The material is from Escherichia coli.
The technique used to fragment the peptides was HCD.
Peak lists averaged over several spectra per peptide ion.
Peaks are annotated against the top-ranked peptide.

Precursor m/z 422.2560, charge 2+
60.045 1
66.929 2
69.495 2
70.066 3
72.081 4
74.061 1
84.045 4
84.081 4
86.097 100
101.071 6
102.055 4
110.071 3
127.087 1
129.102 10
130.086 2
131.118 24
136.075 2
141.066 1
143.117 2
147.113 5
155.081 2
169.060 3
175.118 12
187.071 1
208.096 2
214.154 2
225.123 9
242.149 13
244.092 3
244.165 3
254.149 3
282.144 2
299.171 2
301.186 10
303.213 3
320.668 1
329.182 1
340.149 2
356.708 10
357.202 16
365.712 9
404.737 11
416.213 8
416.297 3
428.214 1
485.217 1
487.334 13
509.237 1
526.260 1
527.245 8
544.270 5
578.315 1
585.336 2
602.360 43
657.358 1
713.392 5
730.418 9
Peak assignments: y1 = 175.118; y2 = 303.213; y3 = 416.297; y4 = 487.334; y5 = 602.360; y6 = 730.418; y6++ = 365.712; b2 = 242.149; b4 = 428.214; y5-NH3 = 585.336; y6-NH3 = 713.392; y6-H2O++ = 356.708; y6-NH3++ = 357.202; b2-NH3 = 225.123; b3-NH3 = 340.149; a2 = 214.154; a3 = 329.182; int DA = 187.071; int QD = 244.092; imm. Q-NH3 = 84.045; imm. K-NH3 = 84.081; imm. L/I = 86.097; imm. Q = 101.071
Best candidate: LQDALKR
Chance of being right: 0.99
Chemical formula: C36H66N12O11 | Explained intensity: 67% | Backbone bonds with an ion: 6 of 6 | Taxon: Escherichia coli | Residues the ladder does not order: none